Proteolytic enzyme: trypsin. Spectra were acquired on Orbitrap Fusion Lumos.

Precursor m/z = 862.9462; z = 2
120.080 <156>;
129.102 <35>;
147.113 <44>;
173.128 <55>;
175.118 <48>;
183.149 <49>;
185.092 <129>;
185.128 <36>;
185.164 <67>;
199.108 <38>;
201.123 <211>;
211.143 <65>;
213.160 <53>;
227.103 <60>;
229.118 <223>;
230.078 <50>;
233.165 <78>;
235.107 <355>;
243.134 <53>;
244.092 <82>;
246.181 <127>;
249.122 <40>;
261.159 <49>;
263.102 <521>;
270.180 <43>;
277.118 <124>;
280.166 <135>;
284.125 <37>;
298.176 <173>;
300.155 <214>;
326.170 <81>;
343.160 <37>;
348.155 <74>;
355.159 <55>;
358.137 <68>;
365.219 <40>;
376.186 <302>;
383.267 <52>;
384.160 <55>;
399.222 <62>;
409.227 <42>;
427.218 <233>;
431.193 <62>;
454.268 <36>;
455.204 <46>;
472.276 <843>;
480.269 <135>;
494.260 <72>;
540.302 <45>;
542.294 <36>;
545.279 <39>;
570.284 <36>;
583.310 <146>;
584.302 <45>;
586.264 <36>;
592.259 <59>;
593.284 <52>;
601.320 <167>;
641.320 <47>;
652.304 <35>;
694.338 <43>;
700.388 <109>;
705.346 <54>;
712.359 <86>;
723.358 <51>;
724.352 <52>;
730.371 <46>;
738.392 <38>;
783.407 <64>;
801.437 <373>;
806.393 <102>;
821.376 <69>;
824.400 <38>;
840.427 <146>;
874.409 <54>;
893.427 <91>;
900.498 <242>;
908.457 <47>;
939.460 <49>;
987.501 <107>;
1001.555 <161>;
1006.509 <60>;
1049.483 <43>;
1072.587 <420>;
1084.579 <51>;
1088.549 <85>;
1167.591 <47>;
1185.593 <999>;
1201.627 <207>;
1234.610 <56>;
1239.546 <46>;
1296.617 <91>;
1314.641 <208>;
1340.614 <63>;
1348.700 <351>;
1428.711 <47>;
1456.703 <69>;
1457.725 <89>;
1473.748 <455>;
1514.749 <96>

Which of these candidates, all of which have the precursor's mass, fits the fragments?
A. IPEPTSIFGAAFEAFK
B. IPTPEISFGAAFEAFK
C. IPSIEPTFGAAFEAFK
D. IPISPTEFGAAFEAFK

IPSIEPTFGAAFEAFK, listed as C. Compare the matched b and y ions: 13 for A, 13 for B, 18 for C and 14 for D.

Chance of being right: 99%
Fragment annotation:
m/z 120.08: Imm-F
m/z 129.10: y1-H2O
m/z 147.11: y1
m/z 183.15: a2
m/z 211.14: b2
m/z 270.18: a3
m/z 280.17: b3-H2O
m/z 298.18: b3
m/z 348.16: int(AFE)
m/z 365.22: y3
m/z 427.22: int(PSIE)
m/z 494.26: y4
m/z 540.30: b5
m/z 584.30: y11-H2O^2+
m/z 641.32: y5
m/z 705.35: y13-H2O^2+
m/z 712.36: y6
m/z 738.39: b7
m/z 783.41: y7
m/z 806.39: y15^2+
m/z 840.43: y8
m/z 987.50: y9
m/z 1084.58: b11
m/z 1088.55: y10
m/z 1167.59: y11-H2O
m/z 1185.59: y11
m/z 1296.62: y12-H2O
m/z 1314.64: y12
m/z 1514.75: y14
Further peaks fit a co-eluting peptide: DFIFEATVTVEPEVK/2 at m/z 862.44, with y2 246.18, b2 263.10, b3 376.19, y4 472.28, y5 601.32, y6 700.39, y7 801.44, y8 900.50, y9 1001.56, y10 1072.59, y11 1201.63, y12 1348.70